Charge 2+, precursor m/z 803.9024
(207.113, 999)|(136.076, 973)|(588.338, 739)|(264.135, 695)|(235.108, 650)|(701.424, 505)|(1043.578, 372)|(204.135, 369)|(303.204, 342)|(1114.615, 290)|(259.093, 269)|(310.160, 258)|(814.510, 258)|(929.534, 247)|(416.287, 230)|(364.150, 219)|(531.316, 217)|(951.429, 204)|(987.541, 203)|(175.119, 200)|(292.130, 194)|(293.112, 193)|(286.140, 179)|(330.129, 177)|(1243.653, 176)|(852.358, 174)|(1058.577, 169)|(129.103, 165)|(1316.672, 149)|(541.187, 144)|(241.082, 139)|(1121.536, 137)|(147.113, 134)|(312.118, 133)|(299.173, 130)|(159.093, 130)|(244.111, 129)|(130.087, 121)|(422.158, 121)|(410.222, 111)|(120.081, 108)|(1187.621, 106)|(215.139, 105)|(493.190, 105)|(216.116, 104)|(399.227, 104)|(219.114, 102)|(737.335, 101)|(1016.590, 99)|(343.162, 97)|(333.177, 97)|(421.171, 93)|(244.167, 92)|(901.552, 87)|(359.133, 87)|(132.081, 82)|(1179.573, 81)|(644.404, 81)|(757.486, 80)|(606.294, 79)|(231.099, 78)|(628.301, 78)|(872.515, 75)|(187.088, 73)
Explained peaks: -
Proposed sequence: not identified

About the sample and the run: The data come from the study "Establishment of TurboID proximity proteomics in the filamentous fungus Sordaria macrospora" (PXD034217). Sample from Sordaria macrospora. Conditions of this sample: material: mycelium; medium: Sordaria Westergaard's medium with 50 nM biotin and 40 mg/L arginine; time: 4 days growth; treatment: biotin boost 10 µM, 30 min; extract: biotin affinity purification (Strep-Tactin). Proteolysis: trypsin. These spectra were measured on Q Exactive HF. Multiply charged fragments may be listed at their singly charged m/z, since the data were charge-deconvoluted.